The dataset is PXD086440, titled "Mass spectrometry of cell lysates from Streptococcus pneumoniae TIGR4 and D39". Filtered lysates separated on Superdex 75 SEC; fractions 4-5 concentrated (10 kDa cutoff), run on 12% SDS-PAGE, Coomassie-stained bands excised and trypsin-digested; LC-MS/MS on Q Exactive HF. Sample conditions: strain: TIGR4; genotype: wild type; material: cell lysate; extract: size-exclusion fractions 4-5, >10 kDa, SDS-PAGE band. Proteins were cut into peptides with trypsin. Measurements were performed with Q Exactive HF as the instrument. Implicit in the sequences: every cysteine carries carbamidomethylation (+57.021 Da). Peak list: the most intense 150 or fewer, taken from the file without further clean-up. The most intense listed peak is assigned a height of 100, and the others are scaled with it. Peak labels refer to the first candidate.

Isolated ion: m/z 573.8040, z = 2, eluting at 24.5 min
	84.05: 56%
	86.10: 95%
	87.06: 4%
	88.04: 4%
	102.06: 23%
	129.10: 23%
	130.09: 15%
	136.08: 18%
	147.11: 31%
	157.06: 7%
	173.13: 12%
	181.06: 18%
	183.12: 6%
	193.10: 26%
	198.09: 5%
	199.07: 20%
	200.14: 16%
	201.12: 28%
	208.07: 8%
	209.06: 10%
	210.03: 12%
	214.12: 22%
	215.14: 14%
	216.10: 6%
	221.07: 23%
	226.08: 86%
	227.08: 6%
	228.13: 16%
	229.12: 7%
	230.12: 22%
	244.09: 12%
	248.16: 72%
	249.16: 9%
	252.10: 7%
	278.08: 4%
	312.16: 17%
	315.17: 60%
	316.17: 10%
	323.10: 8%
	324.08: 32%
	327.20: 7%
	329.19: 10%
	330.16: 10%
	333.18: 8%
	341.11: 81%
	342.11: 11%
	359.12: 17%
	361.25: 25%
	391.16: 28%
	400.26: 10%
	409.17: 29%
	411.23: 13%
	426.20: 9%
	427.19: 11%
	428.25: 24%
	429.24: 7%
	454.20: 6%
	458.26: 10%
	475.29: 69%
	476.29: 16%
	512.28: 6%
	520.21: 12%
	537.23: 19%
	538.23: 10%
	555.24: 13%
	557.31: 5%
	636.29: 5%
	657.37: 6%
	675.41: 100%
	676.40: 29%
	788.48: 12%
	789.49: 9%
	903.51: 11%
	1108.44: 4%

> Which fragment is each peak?
147.11 [y1], 248.16 [y2], 361.25 [y3], 475.29 [y4], 675.41 [y6], 903.51 [y8], 244.09 [b2], 359.12 [b3], 129.10 [y1-H2O], 130.09 [y1-NH3], 458.26 [y4-NH3], 226.08 [b2-H2O], 341.11 [b3-H2O], 454.20 [b4-H2O], 555.24 [b5-H2O], 102.06 [a1], 216.10 [a2], 173.13 [int TV-CO], 183.12 [int TV-H2O], 201.12 [int TV], 214.12 [int VN], 215.14 [int LT], 315.17 [int TVN], 327.20 [int VNI], 329.19 [int NIT], 428.25 [int LTVN], 86.10 [imm. L/I], 87.06 [imm. N], 88.04 [imm. D], 249.16 [y2 13C], 316.17 [int TVN 13C], 476.29 [y4 13C]

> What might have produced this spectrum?
ENDLTVNITK (secure)

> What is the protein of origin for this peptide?
Large ribosomal subunit assembly factor BipA (bipA, A0A0H2ZQ39, Streptococcus pneumoniae), residues 535 to 544.

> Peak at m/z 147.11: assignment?
Peak m/z 147.11 -> y1: the last residue (K), charge 1+.

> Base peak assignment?
The annotation at m/z 675.41 is y6, which stands for the last 6 residues (TVNITK), charge 1+.